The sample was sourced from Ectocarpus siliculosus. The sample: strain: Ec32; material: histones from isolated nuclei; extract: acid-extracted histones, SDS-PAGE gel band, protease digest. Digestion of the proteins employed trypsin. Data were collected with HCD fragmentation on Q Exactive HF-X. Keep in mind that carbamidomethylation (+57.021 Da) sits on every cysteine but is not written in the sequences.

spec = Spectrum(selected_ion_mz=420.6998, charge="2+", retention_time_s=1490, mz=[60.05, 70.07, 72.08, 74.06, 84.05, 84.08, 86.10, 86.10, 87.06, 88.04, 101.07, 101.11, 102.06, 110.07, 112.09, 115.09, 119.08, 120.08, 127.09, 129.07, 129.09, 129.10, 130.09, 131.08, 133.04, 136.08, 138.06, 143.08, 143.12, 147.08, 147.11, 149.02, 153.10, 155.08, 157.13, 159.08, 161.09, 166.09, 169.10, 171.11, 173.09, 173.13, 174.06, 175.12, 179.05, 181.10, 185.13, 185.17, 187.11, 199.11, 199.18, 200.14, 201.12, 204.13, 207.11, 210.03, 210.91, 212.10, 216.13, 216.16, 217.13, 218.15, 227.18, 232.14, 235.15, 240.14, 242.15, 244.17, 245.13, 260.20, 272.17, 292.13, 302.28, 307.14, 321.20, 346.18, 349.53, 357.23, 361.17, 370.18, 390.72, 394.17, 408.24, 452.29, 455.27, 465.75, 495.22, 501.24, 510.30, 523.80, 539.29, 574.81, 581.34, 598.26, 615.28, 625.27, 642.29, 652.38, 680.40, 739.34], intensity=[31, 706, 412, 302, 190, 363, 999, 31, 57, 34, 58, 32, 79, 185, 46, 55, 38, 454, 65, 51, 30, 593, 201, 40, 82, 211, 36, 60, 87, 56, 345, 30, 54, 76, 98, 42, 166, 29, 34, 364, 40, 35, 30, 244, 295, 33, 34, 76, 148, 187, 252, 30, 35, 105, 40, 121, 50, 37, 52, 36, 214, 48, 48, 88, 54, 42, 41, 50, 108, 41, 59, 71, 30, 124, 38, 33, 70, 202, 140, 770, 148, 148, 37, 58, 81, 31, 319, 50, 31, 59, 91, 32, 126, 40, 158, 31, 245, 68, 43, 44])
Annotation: y1 = 147.11 | y2 = 307.14 | y3 = 394.17 | y4 = 495.22 | y5 = 642.29 | y6 = 739.34 | y6++ = 370.18 | b2 = 199.11 | b3 = 346.18 | y1-H2O = 129.10 | y1-NH3 = 130.09 | y6-H2O++ = 361.17 | b2-H2O = 181.10 | a1 = 74.06 | a2 = 171.11 | imm. S = 60.05 | imm. P = 70.07 | imm. K-NH3 = 84.08 | imm. K = 101.11 | imm. F = 120.08 | imm. C(cam) = 133.04
First choice: TPFTSCK (0.99)
Modified residues: only the fixed ones | Chemical formula: C36H57N9O12S | Calculated monoisotopic mass: 839.3847 Da | Error: +0.4 ppm | Intensity explained: 43% | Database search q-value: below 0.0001 | From protein: Nicotinanamine aminotransferase A (OsNAAT1, D7G750) | Protein positions: 264-270 | Species: Ectocarpus siliculosus | Order taken from the database: none